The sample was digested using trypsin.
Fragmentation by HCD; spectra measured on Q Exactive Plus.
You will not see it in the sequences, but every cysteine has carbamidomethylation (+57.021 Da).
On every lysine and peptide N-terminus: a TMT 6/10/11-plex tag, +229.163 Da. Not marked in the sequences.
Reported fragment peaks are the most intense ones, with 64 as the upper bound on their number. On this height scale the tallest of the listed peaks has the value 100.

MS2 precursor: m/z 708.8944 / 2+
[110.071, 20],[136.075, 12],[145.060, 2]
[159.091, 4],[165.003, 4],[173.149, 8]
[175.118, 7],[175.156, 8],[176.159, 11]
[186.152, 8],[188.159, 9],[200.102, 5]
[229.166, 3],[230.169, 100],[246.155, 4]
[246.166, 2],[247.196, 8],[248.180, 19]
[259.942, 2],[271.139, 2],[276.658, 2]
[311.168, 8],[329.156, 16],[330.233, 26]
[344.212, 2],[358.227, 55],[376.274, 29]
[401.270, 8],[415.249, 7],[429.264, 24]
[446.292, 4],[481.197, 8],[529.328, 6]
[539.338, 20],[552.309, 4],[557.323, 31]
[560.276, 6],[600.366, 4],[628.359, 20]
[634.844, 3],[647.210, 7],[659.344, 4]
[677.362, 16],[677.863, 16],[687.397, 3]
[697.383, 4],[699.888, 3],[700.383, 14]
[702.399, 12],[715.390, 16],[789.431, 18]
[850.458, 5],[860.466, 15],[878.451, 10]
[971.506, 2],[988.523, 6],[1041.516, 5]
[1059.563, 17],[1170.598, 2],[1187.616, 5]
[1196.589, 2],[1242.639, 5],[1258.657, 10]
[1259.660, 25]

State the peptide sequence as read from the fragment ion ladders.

Since the precursor at m/z 708.8944 has charge 2+, its neutral mass is 1415.774 Da.

For the y series, read from the C-terminus and start from water plus a proton (19.018):
y1 376.274: +357.256 = K(+229.16)
y2 539.338: +163.064 = Y
y3 702.399: +163.061 = Y
y4 789.431: +87.032 = S
y5 860.466: +71.035 = A
y6 988.523: +128.057 = Q
y7 1059.563: +71.040 = A
From the final y ion to the full peptide (MH+): 357.22 = Q with the terminal +229.16

Reading from the N-terminal end, the b series starts at a proton (1.007):
b1 358.227: +357.220 = Q with the terminal +229.16
b2 429.264: +71.037 = A
b3 557.323: +128.059 = Q
b4 628.359: +71.036 = A
b5 715.390: +87.031 = S
b6 878.451: +163.061 = Y
b7 1041.516: +163.065 = Y
Last b ion to whole peptide (MH+, less water): 357.25 = K(+229.16)

Sequence matched: QAQASYYK (theoretical mass 1415.781 Da).

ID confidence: 0.99
Peak labels:
230.169  intact tag
358.227  b1
557.323  b3
376.274  y1
330.233  a1
429.264  b2
628.359  b4
539.338  y2
789.431  y4
1059.563  y7
715.390  b5
860.466  y5
700.383  p-NH3++
136.075  imm. Y
702.399  y3
878.451  b6
401.270  a2
529.328  a3
988.523  y6
1041.516  b7
200.102  int(AQ)
850.458  a6
600.366  a4
697.383  b5-H2O
699.888  p-H2O++
687.397  a5
971.506  y6-NH3
271.139  int(AQA)